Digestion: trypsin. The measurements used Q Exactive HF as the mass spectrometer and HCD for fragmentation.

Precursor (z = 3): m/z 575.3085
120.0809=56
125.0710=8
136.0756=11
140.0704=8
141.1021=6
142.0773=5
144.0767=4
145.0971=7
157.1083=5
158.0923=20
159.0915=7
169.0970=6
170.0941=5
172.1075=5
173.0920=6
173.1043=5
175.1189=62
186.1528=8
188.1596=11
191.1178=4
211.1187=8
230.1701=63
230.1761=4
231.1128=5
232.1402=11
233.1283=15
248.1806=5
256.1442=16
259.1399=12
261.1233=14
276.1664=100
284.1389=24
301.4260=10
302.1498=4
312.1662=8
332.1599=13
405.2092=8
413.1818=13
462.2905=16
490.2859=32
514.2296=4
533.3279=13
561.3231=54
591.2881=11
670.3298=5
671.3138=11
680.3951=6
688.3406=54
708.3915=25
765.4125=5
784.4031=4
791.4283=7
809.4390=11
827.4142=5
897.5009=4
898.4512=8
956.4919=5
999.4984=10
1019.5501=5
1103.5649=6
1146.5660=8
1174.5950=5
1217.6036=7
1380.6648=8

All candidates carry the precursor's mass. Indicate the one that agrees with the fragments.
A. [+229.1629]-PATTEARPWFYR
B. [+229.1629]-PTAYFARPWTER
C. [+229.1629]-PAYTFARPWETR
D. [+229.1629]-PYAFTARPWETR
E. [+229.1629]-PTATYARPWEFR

[+229.1629]-PYAFTARPWETR, choice D. Matched ions (b and y): 1 for A, 5 for B, 7 for C, 9 for D and 1 for E.

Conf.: secure, 99%
Identified fragments: immonium F = 120.08; immonium Y = 136.08; internal-TA-CO = 145.10; y1-H2O = 157.11; y1-NH3 = 158.09; immonium W = 159.09; internal-TA = 173.09; y1 = 175.12; tag ion = 230.17; internal-PW-CO = 256.14; y2-NH3 = 259.14; y2 = 276.17; internal-PW = 284.14; y3 = 405.21; internal-PWE = 413.18; a2 = 462.29; b2 = 490.29; internal-PWET = 514.23; a3 = 533.33; b3 = 561.32; y4 = 591.29; y5-H2O = 670.33; y5-NH3 = 671.31; a4 = 680.40; y5 = 688.34; b4 = 708.39; b5-H2O = 791.43; b5 = 809.44; y6-NH3 = 827.41; y7-NH3 = 898.45; y8-NH3 = 999.50; b7-NH3 = 1019.55; y9-NH3 = 1146.57; y10-NH3 = 1217.60; y11-NH3 = 1380.66